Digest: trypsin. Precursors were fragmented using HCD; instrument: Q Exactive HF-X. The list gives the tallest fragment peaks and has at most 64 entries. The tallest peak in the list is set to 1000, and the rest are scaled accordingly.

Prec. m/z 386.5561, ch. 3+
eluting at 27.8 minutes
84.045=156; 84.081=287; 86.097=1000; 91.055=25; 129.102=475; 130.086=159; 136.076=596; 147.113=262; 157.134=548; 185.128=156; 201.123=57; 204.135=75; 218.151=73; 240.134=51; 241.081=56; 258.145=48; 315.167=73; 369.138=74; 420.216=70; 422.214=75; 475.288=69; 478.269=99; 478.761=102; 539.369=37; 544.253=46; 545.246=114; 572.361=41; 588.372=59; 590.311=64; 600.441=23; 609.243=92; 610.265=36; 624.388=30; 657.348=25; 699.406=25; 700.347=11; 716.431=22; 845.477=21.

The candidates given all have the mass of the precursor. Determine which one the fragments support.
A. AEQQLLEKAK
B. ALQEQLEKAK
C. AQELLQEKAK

B, sequence ALQEQLEKAK. How many b and y ions match? 4 for A, 7 for B and 4 for C.

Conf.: confident
Peak labels:
147.113,y1
218.151,y2
475.288,y4
588.372,y5
716.431,y6
845.477,y7
185.128,b2
129.102,y1-H2O
130.086,y1-NH3
201.123,y2-NH3
699.406,y6-NH3
478.269,y8-H2O^2+
478.761,y8-NH3^2+
157.134,a2
240.134,internal EK-H2O
258.145,internal EK
84.045,Imm-E-H2O
84.081,Imm-K-NH3
86.097,Imm-L/I